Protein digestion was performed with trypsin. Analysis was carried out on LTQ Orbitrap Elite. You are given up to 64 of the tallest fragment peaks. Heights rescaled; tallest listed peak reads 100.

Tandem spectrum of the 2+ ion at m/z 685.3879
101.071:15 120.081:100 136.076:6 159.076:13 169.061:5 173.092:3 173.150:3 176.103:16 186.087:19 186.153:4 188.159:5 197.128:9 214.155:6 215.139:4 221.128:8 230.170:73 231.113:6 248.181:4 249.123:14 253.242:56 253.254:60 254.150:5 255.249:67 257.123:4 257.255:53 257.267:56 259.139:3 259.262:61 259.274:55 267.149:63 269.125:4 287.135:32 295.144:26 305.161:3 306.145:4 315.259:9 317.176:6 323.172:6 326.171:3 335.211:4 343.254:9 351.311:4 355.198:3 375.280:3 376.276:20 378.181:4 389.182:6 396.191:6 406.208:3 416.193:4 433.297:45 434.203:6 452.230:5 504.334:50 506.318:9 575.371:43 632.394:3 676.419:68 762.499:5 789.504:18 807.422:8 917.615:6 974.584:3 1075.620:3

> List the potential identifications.
FFTGQITAAGK(tmt), high

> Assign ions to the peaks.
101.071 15 imm Q
120.081 100 imm F
136.076 6 ?
159.076 13 ?
169.061 5 ?
173.092 3 ?
173.150 3 ?
176.103 16 ?
186.087 19 ?
186.153 4 ?
188.159 5 ?
197.128 9 ?
214.155 6 ?
215.139 4 ?
221.128 8 ?
230.170 73 tag ion
231.113 6 ?
248.181 4 ?
249.123 14 ?
253.242 56 ?
253.254 60 ?
254.150 5 ?
255.249 67 ?
257.123 4 ?
257.255 53 ?
257.267 56 ?
259.139 3 ?
259.262 61 ?
259.274 55 ?
267.149 63 a2
269.125 4 int. TGQ-H2O
287.135 32 int. TGQ
295.144 26 b2
305.161 3 ?
306.145 4 int. FTG
315.259 9 ?
317.176 6 ?
323.172 6 ?
326.171 3 ?
335.211 4 ?
343.254 9 ?
351.311 4 ?
355.198 3 ?
375.280 3 ?
376.276 20 y1
378.181 4 b3-H2O
389.182 6 ?
396.191 6 b3
406.208 3 ?
416.193 4 ?
433.297 45 y2
434.203 6 int. FTGQ
452.230 5 ?
504.334 50 y3
506.318 9 ?
575.371 43 y4
632.394 3 ?
676.419 68 y5
762.499 5 ?
789.504 18 y6
807.422 8 ?
917.615 6 ?
974.584 3 y8
1075.620 3 ?

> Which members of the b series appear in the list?
b2 and b3.